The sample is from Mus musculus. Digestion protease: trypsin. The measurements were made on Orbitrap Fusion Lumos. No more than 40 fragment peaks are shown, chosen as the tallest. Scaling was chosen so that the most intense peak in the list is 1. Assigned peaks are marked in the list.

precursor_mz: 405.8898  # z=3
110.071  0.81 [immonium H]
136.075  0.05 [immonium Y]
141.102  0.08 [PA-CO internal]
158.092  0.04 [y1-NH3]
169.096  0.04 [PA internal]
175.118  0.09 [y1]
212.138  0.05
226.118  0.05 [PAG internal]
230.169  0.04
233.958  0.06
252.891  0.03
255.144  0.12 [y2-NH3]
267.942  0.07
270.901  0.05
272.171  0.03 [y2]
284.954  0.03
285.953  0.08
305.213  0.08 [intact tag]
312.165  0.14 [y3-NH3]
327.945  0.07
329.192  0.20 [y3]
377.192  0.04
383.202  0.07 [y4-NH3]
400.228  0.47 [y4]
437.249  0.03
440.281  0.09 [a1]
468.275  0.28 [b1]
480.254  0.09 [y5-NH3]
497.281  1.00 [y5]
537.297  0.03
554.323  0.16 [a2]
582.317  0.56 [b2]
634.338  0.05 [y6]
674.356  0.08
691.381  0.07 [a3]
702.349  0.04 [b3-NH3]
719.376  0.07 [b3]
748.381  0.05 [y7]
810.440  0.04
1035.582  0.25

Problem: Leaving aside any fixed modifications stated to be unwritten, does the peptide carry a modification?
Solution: Yes. What should be reported: a TMTpro tag on the N-terminus.

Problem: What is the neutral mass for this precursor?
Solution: The calculation (m/z − 1.00728) × 3 returns 1214.648 Da.

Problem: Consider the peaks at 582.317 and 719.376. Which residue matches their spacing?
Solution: The peaks are 137.059 apart, matching histidine (H) with residue mass 137.059.

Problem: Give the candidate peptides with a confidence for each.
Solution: {"[TMTpro]-YNHPAGPR": 0.99}

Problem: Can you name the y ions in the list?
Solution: y1, y2, y3, y4, y5, y6 and y7.